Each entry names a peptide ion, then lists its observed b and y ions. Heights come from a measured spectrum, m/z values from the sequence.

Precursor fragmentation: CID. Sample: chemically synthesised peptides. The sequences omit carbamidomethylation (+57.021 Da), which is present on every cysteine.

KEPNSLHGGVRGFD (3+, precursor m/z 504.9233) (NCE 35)
844.406 [90] = y8
707.347 [320] = y7
692.834 [150] = y13++
690.363 [20] = b13++
669.357 [80] = b6
650.326 [50] = y6
628.313 [999] = y12++
579.786 [40] = y11++
556.273 [20] = b5
522.765 [20] = y10++
494.236 [30] = y4
479.249 [10] = y9++
460.733 [60] = b9++
432.222 [30] = b8++
422.707 [250] = y8++
403.711 [120] = b7++
258.145 [20] = b2

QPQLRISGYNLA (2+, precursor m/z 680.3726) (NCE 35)
1157.606 [40] = b10
1043.563 [150] = b9
1006.568 [20] = y9
893.484 [40] = y8
880.500 [40] = b8
823.478 [110] = b7
737.383 [50] = y7
736.446 [90] = b6
635.849 [999] = b11++
624.299 [60] = y6
623.362 [50] = b5
616.343 [120] = y11++
579.307 [270] = b10++
537.267 [20] = y5
522.285 [30] = b9++
467.261 [20] = b4
317.182 [20] = y3

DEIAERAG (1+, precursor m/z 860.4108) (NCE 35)
785.379 [60] = b7
745.384 [999] = y7
714.342 [190] = b6
616.341 [380] = y6
558.241 [20] = b5
503.257 [10] = y5
429.198 [20] = b4
358.161 [30] = b3
303.178 [60] = y3

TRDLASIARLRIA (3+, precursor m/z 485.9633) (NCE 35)
757.420 [111] = b7
699.462 [55] = y6
683.917 [55] = b12++
644.336 [361] = b6
627.375 [111] = b11++
599.867 [999] = y11++
557.304 [194] = b5
542.353 [583] = y10++
492.783 [55] = b9++
450.293 [250] = y8++
414.732 [55] = b8++
406.777 [83] = y7++
373.183 [250] = b3
359.240 [55] = y3
350.235 [55] = y6++
322.672 [55] = b6++
314.716 [28] = y5++
258.156 [83] = b2
203.139 [28] = y2

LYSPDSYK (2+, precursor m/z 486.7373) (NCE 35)
859.383 [48] = y7
826.362 [12] = b7
696.320 [999] = y6
609.288 [131] = y5
430.195 [95] = y7++
397.208 [12] = y3
364.187 [83] = b3
348.664 [12] = y6++
277.155 [380] = b2

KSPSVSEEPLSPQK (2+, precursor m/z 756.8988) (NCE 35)
1384.695 [190] = y13
1366.685 [100] = b13
1297.663 [480] = y12
1238.626 [20] = b12
1200.611 [100] = y11
1141.573 [370] = b11
1113.579 [150] = y10
1054.542 [120] = b10
1014.510 [699] = y9
927.478 [180] = y8
844.405 [210] = b8
798.436 [200] = y7
715.362 [80] = b7
692.851 [509] = y13++
683.846 [140] = b13++
669.393 [549] = y6
649.335 [999] = y12++
600.809 [20] = y11++
586.320 [20] = b6
572.340 [20] = y5
557.293 [20] = y10++
499.287 [60] = b5
464.243 [30] = y8++
459.256 [150] = y4
372.224 [340] = y3
275.171 [10] = y2

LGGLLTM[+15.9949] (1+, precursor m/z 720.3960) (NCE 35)
607.312 [91] = y6
555.350 [908] = b6
550.291 [272] = y5
493.269 [159] = y4
454.302 [999] = b5
380.185 [659] = y3
341.218 [545] = b4
267.101 [772] = y2
228.134 [114] = b3